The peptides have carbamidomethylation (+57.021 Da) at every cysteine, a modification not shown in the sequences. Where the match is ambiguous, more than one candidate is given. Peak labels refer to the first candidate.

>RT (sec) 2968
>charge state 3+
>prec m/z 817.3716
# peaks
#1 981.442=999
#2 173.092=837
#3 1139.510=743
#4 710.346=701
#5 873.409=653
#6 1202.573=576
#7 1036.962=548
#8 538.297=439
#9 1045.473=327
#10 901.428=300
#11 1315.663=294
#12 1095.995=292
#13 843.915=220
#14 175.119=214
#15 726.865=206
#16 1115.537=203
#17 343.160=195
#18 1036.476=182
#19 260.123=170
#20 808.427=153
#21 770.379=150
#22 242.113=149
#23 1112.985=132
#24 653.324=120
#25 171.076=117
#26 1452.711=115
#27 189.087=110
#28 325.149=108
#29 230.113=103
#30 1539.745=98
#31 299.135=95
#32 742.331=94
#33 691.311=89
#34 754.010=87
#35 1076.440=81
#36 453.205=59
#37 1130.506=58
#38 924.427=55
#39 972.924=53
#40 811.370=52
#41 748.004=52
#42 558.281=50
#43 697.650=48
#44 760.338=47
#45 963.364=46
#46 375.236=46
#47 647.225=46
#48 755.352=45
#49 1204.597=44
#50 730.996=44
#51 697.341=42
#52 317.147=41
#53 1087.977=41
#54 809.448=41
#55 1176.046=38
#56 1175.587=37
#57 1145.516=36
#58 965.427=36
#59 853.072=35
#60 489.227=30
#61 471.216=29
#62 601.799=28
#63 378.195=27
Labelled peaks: 175.119: y1; 375.236: y3; 538.297: y4; 653.324: y5; 710.346: y6; 873.409: y7; 1115.537: y8; 558.281: y8 2+; 1202.573: y9; 601.799: y9 2+; 1315.663: y10; 1452.711: y11; 726.865: y11 2+; 1539.745: y12; 770.379: y12 2+; 843.915: y13 2+; 901.428: y14 2+; 981.442: y15 2+; 1045.473: y16 2+; 1095.995: y17 2+; 730.996: y17 3+; 1139.510: y18 2+; 173.092: b2; 260.123: b3; 489.227: b5; 972.924: y15-NH3 2+; 1036.476: y16-H2O 2+; 1036.962: y16-NH3 2+; 1130.506: y18-H2O 2+; 242.113: b3-H2O; 343.160: b4-H2O; 471.216: b5-H2O; 811.370: parent-H2O 3+; 171.076: internal ST-H2O; 189.087: internal ST; 230.113: internal TQ; 299.135: internal STQ-H2O; 317.147: internal STQ
Interpretation: TASTQCDFSHLSK(gg)YGDYTVR (99%)
Mods: a diglycine remnant of ubiquitin on K13 | Molecular formula: C104H156N30O37S | Theoretical neutral mass: 2449.0968 Da | Intensity explained: 86% | Backbone bonds with an ion: 17 of 19

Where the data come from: Sample from Mus musculus. The digestion used trypsin. Spectra were acquired by HCD fragmentation; the instrument was Q Exactive.